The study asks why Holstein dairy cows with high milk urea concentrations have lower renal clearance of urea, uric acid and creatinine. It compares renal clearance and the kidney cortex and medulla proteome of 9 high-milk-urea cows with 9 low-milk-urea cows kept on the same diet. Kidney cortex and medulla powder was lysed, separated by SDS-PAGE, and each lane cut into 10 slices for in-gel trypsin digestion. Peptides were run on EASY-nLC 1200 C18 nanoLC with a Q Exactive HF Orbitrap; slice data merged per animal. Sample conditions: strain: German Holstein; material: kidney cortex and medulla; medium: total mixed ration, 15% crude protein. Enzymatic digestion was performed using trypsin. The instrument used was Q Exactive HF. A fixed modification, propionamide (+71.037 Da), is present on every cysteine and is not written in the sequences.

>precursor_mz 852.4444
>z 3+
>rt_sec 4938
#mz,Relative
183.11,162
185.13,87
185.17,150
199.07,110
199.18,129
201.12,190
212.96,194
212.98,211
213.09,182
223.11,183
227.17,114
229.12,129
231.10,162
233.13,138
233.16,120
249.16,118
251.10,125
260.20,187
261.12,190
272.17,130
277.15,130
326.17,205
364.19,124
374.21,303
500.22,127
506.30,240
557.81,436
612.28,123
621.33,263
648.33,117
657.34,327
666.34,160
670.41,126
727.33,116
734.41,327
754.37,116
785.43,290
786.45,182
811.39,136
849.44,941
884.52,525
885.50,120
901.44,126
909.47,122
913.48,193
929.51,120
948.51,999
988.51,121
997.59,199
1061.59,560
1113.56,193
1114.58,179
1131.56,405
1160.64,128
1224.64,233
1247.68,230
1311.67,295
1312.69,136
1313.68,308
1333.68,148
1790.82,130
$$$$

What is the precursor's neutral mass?
2554.311 Da. Working: subtract the proton mass 1.00728 from the m/z, then multiply by 3.

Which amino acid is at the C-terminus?
Lysine (K)

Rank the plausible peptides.
ETLDNGKPYIISYLVDLDM(ox)VLK, near certain

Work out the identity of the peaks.
183.11 (int(IS-H2O)), 199.18 (int(II-CO)), 201.12 (int(IS)), 213.09 (b(2)-H2O), 223.11 (int(SY-CO)), 227.17 (int(II)), 229.12 (int(LD)), 231.10 (b(2)), 233.13 (int(PY-CO)), 249.16 (int(YI-CO)), 251.10 (int(SY)), 260.20 (y(2)), 261.12 (int(PY)), 277.15 (int(YI)), 326.17 (b(3)-H2O), 374.21 (int(PYI)), 506.30 (y(4)), 621.33 (y(5)), 657.34 (b(12)-H2O 2+), 666.34 (b(12) 2+), 670.41 (y(6)-CH4SO), 734.41 (y(6)), 785.43 (y(7)-CH4SO), 849.44 (y(7)), 948.51 (y(8)), 997.59 (y(9)-CH4SO), 1061.59 (y(9)), 1113.56 (b(10)-H2O), 1131.56 (b(10)), 1224.64 (y(10)), 1247.68 (y(11)-CH4SO), 1311.67 (y(11)), 1313.68 (b(12)-H2O)